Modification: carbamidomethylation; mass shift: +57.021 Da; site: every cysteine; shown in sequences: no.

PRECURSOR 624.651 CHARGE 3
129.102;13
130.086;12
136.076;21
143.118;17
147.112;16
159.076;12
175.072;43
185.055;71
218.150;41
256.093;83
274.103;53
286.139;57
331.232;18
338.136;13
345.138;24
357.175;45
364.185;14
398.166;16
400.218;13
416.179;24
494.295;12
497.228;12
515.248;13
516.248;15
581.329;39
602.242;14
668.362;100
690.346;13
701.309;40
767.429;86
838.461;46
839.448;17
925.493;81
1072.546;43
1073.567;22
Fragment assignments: {"147.112": "y1", "218.150": "y2", "331.232": "y3", "494.295": "y4", "581.329": "y5", "668.362": "y6", "767.429": "y7", "838.461": "y8", "925.493": "y9", "1072.546": "y10", "274.103": "b3", "345.138": "b4", "416.179": "b5", "515.248": "b6", "701.309": "b8", "129.102": "y1-H2O", "130.086": "y1-NH3", "185.055": "b2-H2O", "256.093": "b3-H2O", "398.166": "b5-H2O", "497.228": "b6-H2O", "175.072": "a2", "159.076": "int. SA", "286.139": "int. AVD", "338.136": "int. SSY", "357.175": "int. AAVD", "364.185": "int. SYL", "136.076": "imm(Y)"}
Call: DSAAAVDAVFSAVSSYLAK (0.99)
Chemical formula: C83H130N20O29
Monoisotopic mass: 1870.9313 Da
Matched intensity: 90%
Bonds covered: 15 of 18
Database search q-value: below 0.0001
From protein: DNA-binding protein HU (hup, Q9XB21)

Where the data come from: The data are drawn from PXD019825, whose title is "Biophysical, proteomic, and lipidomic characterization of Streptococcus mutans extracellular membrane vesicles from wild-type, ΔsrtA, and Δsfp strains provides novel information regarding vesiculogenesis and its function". Taxonomy: Streptococcus mutans serotype C. Sample details: material: cytoplasmic membrane; medium: Terleckyj defined medium; genotype: srtA deletion. For digestion, trypsin was used. MS instrument: Q Exactive HF.